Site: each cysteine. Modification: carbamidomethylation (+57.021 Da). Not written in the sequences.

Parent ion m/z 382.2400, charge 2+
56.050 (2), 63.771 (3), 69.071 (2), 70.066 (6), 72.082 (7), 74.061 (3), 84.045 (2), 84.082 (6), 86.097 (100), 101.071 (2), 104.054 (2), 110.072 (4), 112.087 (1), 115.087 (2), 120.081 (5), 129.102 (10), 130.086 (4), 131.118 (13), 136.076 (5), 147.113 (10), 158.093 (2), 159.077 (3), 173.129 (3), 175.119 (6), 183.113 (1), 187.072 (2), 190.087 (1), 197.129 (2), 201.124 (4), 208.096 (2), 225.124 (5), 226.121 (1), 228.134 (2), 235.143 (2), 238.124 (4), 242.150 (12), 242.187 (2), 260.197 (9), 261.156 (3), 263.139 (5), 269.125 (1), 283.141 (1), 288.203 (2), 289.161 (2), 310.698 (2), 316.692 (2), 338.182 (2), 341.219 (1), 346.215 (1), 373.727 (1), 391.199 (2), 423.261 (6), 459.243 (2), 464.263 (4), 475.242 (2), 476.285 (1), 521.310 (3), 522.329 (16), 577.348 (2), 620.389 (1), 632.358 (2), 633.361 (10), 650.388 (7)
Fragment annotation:
mz,ion
147.113,y1
260.197,y2
423.261,y3
522.329,y4
242.150,b3
341.219,b4
129.102,y1-H2O
130.086,y1-NH3
242.187,y2-H2O
373.727,precursor-NH3^2+
235.143,int. VY-CO
263.139,int. VY
72.082,immonium V
84.082,immonium K-NH3
86.097,immonium L/I
136.076,immonium Y
Candidates:
1. AIGVYLK - very likely, 85%
Modifications: none
Mass error: +1.9 ppm
Measured neutral mass: 762.465 Da
Specificity: one end was not made by the enzyme
Order not shown by the fragments: A1-G3

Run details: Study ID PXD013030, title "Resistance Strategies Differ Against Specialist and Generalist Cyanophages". Experimental condition: organism: Synechococcus; treatment: cyanophage infection. Proteins were cut into peptides with trypsin. Fragmentation: HCD; instrument: Q Exactive.